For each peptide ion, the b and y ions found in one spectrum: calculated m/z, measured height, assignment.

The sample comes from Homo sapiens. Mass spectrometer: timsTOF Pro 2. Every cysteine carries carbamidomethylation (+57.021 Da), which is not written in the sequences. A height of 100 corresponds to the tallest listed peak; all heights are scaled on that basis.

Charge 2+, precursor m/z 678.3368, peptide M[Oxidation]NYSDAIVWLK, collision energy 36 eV
260.197: 46 = y2, 262.086: 53 = b2, 425.149: 72 = b3, 446.276: 100 = y3, 512.181: 48 = b4,
545.345: 46 = y4, 627.208: 31 = b5, 658.429: 30 = y5, 698.245: 41 = b6, 729.466: 36 = y6,
811.329: 48 = b7, 844.493: 35 = y7, 910.398: 32 = b8, 931.525: 41 = y8, 1094.588: 38 = y9,
1208.631: 53 = y10

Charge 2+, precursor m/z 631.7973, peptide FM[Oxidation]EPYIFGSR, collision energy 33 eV
295.111: 80 = b2, 424.154: 44 = b3, 466.241: 91 = y4, 579.325: 37 = y5, 742.388: 42 = y6,
839.441: 77 = y7, 944.422: 35 = b7, 968.484: 100 = y8

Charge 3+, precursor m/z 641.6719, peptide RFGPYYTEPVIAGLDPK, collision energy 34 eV
244.166: 38 = y2, 304.177: 21 = b2, 361.198: 22 = b3, 455.274: 35 = y9(2+), 507.738: 44 = b8(2+),
529.298: 19 = y5, 570.319: 23 = y11(2+), 600.335: 41 = y6, 605.798: 26 = b10(2+), 621.314: 61 = b5,
713.419: 29 = y7, 784.378: 67 = b6, 812.488: 28 = y8, 840.425: 30 = b15(2+), 885.425: 18 = b7,
909.540: 75 = y9, 1014.468: 100 = b8, 1038.583: 17 = y10, 1139.631: 13 = y11, 1210.589: 35 = b10,
1323.673: 19 = b11

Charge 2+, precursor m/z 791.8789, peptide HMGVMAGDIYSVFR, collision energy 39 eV
269.107: 46 = b2, 326.128: 29 = b3, 627.274: 50 = b6, 671.351: 73 = y5, 784.435: 49 = y6,
899.462: 31 = y7, 912.407: 46 = b9, 956.484: 27 = y8, 1027.521: 72 = y9, 1158.561: 100 = y10,
1314.651: 36 = y12, 1408.639: 22 = b13, 1445.692: 31 = y13

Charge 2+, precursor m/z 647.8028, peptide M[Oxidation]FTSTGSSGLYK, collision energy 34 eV
310.176: 100 = y2, 567.314: 69 = y5, 812.415: 83 = y8, 899.447: 70 = y9, 1000.495: 80 = y10

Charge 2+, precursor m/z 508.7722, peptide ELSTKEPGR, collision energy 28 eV
458.236: 65 = y4, 586.331: 100 = y5, 687.378: 72 = y6, 688.351: 63 = b6, 774.410: 25 = y7,
842.425: 50 = b8

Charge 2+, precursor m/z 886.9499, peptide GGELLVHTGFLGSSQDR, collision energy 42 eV
470.261: 70 = b5, 569.329: 42 = b6, 649.290: 61 = y6, 706.388: 51 = b7, 762.374: 90 = y7,
864.457: 100 = b9, 1067.512: 35 = y10, 1124.610: 47 = b11, 1204.571: 45 = y11, 1268.663: 36 = b13,
1303.639: 41 = y12

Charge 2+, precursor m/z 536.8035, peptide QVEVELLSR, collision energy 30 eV
262.151: 83 = y2, 357.177: 46 = b3, 375.235: 35 = y3, 488.319: 78 = y4, 617.362: 66 = y5,
716.430: 37 = y6, 845.473: 100 = y7, 944.541: 45 = y8

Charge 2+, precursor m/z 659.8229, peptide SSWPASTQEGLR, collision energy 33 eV
458.203: 34 = b4, 474.267: 58 = y4, 529.241: 48 = b5, 703.373: 62 = y6, 790.405: 6 = y7,
861.442: 62 = y8, 958.495: 100 = y9, 1144.575: 30 = y10

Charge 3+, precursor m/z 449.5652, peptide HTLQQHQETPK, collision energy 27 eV
345.213: 48 = y3, 370.190: 100 = y6(2+), 437.220: 76 = b7(2+), 474.256: 95 = y4, 480.257: 42 = b4,
501.741: 58 = b8(2+), 552.265: 48 = b9(2+), 554.791: 71 = y9(2+), 602.314: 73 = y5, 608.315: 25 = b5,
739.373: 33 = y6

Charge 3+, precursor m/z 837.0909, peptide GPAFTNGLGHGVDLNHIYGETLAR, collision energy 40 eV
474.235: 49 = b5, 589.330: 36 = y5, 646.352: 55 = y6, 794.387: 70 = b16(2+), 809.415: 36 = y7,
850.929: 33 = b17(2+), 876.445: 54 = y16(2+), 922.499: 67 = y8, 932.987: 69 = y17(2+), 961.498: 100 = y18(2+),
1009.485: 56 = b11, 1018.519: 52 = y19(2+), 1025.493: 64 = b20(2+), 1059.558: 33 = y9, 1069.043: 68 = y20(2+),
1142.577: 48 = y21(2+), 1168.077: 30 = b23(2+), 1173.601: 56 = y10, 1286.685: 54 = y11, 1336.664: 11 = b14,
1450.707: 45 = b15

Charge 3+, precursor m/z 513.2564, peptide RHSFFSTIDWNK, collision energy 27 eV
261.156: 14 = y2, 381.199: 57 = b3, 432.212: 73 = b7(2+), 432.217: 65 = y7(2+), 447.235: 86 = y3,
528.268: 50 = b4, 562.262: 47 = y4, 639.307: 27 = b10(2+), 675.336: 45 = b5, 675.346: 80 = y5,
776.394: 30 = y6, 863.416: 35 = b7, 863.426: 50 = y7, 1010.494: 100 = y8, 1091.527: 46 = b9

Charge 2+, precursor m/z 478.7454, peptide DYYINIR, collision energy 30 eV
279.098: 55 = b2, 288.203: 51 = y2, 402.246: 61 = y3, 515.330: 74 = y4, 678.393: 100 = y5,
841.457: 30 = y6

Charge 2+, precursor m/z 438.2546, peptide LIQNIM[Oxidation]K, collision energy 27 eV
294.148: 100 = y2, 407.232: 60 = y3, 469.277: 80 = b4, 649.334: 88 = y5, 762.418: 83 = y6